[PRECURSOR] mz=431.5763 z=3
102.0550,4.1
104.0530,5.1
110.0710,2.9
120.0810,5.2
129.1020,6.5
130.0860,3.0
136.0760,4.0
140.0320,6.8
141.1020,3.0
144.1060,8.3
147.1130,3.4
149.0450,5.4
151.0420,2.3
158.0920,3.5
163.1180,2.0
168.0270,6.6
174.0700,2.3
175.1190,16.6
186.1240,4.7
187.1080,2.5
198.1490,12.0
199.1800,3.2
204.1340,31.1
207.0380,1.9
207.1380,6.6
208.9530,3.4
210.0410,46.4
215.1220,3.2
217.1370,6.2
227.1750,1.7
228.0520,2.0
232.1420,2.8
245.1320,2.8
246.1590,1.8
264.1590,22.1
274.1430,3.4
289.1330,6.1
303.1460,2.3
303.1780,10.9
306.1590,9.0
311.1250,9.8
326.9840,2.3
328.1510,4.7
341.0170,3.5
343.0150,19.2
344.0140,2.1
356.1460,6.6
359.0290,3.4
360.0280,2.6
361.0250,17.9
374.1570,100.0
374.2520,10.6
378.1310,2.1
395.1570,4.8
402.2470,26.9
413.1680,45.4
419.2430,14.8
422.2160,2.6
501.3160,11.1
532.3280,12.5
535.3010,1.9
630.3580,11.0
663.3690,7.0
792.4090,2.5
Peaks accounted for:
ion	m/z
y1 +R	175.1190
y2 +M	306.1590
y3 +I	419.2430
y4 +L	532.3280
y5 +M	663.3690
y6 +E	792.4090
b1 +[+144.1021]-S	232.1420
b2 +A	303.1780
b3 +V	402.2470
b4 +V	501.3160
b5 +E	630.3580
y1-NH3	158.0920
y2-NH3	289.1330
a3	374.2520
imm. E	102.0550
imm. M	104.0530
Possible sequences:
1. [+144.1021]-SAVVEMLIMR | 99%
Modifications: an iTRAQ 4-plex tag on the N-terminus | Elemental formula: C53[13C]3H101N14[15N]O15S2 | Calculated monoisotopic mass: 1291.7114 Da | Backbone bonds with an ion: 9 of 9 | Protein: Scaffold protein ILK (Ilk, O55222) | Residues: 47-56 | Organism: Mus musculus | Precursor neutral mass: 1291.707 Da | Stretches of unproven order: none

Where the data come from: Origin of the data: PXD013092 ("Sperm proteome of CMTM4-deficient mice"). The biological source of the sample is Mus musculus. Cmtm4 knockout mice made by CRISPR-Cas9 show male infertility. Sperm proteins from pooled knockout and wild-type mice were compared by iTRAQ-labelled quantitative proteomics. Recorded for this sample: material: sperm; itraq mix: Cmtm4 knockout and wild type. Digested with trypsin. Acquired on Q Exactive.